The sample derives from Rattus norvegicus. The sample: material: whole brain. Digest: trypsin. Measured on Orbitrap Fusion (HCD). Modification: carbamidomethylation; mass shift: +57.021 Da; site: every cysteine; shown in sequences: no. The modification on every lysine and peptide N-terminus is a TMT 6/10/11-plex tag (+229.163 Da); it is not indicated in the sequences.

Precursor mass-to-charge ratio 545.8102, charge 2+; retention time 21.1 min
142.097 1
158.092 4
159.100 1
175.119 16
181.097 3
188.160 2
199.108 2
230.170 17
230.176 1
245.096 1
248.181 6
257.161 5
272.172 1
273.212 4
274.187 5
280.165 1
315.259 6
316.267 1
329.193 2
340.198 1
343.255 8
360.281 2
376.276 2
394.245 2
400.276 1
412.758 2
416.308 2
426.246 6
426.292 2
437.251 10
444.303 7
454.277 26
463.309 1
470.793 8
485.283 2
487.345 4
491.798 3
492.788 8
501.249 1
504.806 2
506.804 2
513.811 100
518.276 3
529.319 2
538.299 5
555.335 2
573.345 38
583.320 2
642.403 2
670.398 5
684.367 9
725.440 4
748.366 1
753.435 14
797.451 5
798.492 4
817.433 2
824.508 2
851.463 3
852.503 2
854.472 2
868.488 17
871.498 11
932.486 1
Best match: LTEPM[Oxidation]VR
ID confidence: 99%
Modified residues: oxidation on M5; Elemental formula: C44[13C]4H84N11[15N]O14S; Calculated monoisotopic mass: 1089.6055 Da; Error: +0.3 ppm; Cleavages seen: 6 of 6; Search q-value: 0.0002; Protein match: NADH-ubiquinone oxidoreductase 75 kDa subunit, mitochondrial (Ndufs1, Q66HF1); Precursor neutral mass: 1089.606 Da
Marked peaks: 175.119 = y1+; 274.187 = y2+; 518.276 = y4+; 748.366 = y6+; 343.255 = b1+; 444.303 = b2+; 573.345 = b3+; 670.398 = b4+; 817.433 = b5+; 158.092 = y1-NH3+; 257.161 = y2-NH3+; 454.277 = y4-CH4SO+; 501.249 = y4-NH3+; 583.320 = y5-CH4SO+; 684.367 = y6-CH4SO+; 426.292 = b2-H2O+; 555.335 = b3-H2O+; 753.435 = b5-CH4SO+; 852.503 = b6-CH4SO+; 315.259 = a1+; 416.308 = a2+; 642.403 = a4+; 513.811 = parent-CH4SO++; 230.170 = cleaved tag